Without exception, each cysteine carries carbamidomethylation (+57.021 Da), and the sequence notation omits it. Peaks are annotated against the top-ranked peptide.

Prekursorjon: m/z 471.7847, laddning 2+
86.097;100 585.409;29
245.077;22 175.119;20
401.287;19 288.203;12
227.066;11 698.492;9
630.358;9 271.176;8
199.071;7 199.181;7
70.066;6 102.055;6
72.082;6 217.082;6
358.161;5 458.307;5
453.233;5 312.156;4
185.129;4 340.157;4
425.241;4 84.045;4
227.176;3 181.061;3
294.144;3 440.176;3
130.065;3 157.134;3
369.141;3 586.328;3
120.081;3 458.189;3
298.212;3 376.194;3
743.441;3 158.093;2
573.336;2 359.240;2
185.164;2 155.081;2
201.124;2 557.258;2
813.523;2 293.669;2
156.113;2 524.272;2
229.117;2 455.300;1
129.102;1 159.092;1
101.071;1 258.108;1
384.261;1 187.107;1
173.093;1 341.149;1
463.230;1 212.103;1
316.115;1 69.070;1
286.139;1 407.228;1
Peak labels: immonium E-18 at 84.045; immonium L/I at 86.097; a1 at 102.055; int(LA-28) at 157.134; y1-17 at 158.093; y1 at 175.119; int(LA) at 185.129; int(LL-28) at 199.181; int(DL-28) at 201.124; a2 at 217.082; b2-18 at 227.066; int(LL) at 227.176; int(DL) at 229.117; b2 at 245.077; y2-17 at 271.176; y2 at 288.203; int(LLA) at 298.212; b3 at 358.161; y3-17 at 384.261; y3 at 401.287; b4-18 at 453.233; y4-17 at 455.300; b5-18 at 524.272; y5 at 585.409; y6 at 698.492; y7 at 813.523
Potential peptides:
#1 EDLLAIIR - high
Formula: C42H75N11O13; Monoisotopic mass: 941.5546 Da; Intensity explained: 73%; Bonds covered: 6 of 7; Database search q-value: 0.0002; Species: Frankia alni; Neutral mass: 941.555 Da; Order not fixed by the main ion series: L4-A5

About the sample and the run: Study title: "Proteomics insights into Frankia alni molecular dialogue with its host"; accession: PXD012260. organism=Frankia alni ACN14a. Conditions of this sample: strain: ACN14a. The protein sample was treated with trypsin for digestion. The measurements were made on Q Exactive.